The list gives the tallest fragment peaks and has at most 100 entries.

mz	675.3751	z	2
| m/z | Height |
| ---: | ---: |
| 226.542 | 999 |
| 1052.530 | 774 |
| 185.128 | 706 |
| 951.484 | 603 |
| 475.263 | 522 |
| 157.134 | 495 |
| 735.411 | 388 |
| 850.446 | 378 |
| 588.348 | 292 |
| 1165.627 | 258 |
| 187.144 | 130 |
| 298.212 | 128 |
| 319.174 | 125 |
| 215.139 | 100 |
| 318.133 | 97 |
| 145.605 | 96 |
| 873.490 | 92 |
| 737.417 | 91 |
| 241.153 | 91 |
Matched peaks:
  319.174 y(3)
  475.263 y(5)
  588.348 y(6)
  735.411 y(7)
  850.446 y(8)
  951.484 y(9)
  1052.530 y(10)
  1165.627 y(11)
  185.128 b(2)
  298.212 b(3)
  157.134 a(2)
  187.144 LT-CO internal
  215.139 LT internal
Proposed sequence: ALLTTDFIGVSGR (almost certain, 99%)
Mods: none
Calculated mass: 1348.7351 Da
Precursor mass error: +0.4 ppm
Explained intensity: 77%
Bond coverage: 8 of 12
Protein's organism: Fervidobacterium islandicum
Measured neutral mass: 1348.736 Da

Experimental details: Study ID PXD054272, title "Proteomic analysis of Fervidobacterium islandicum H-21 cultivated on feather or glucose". The sample was sourced from Fervidobacterium islandicum. Sample conditions: strain: H-21; genome: CP126499. enzyme=trypsin. MS used: Orbitrap Exploris 480.